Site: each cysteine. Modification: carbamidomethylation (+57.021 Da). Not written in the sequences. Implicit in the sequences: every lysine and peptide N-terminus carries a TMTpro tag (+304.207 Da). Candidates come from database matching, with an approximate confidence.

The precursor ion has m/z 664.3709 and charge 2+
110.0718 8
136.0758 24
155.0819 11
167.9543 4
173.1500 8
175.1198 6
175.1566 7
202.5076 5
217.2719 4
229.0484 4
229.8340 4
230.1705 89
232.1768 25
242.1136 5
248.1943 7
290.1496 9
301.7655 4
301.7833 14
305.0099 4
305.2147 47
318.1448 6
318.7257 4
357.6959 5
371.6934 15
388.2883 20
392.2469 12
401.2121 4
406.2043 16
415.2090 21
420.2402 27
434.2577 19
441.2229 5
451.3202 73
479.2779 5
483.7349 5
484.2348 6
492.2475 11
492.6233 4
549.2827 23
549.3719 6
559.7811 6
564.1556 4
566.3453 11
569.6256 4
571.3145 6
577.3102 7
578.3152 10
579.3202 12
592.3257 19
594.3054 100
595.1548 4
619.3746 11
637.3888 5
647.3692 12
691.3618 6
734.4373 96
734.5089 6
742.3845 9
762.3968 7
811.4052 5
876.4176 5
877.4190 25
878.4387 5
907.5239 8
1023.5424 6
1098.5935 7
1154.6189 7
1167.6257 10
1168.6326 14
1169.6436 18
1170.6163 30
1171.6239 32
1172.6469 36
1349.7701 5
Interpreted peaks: [(451.32, "y1"), (566.35, "y2"), (637.39, "y3"), (734.44, "y4"), (392.25, "b1"), (479.28, "b2"), (594.31, "b3"), (691.36, "b4"), (762.40, "b5"), (877.42, "b6"), (619.37, "y3-H2O"), (305.21, "whole tag")]
Peptide: SSDPADK [99%]
Chemical formula: C44[13C]14H96N10[15N]4O20
Theoretical neutral mass: 1326.7276 Da
Precursor error: -0.3 ppm
Bonds covered: 6 of 6
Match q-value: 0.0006
Neutral mass: 1326.727 Da
Residues the ladder does not order: none

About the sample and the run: The biological material was derived from Arabidopsis thaliana. Sample conditions: material: seedlings; medium: MS solid medium. Proteolysis: trypsin. Instrument: Q Exactive HF, HCD.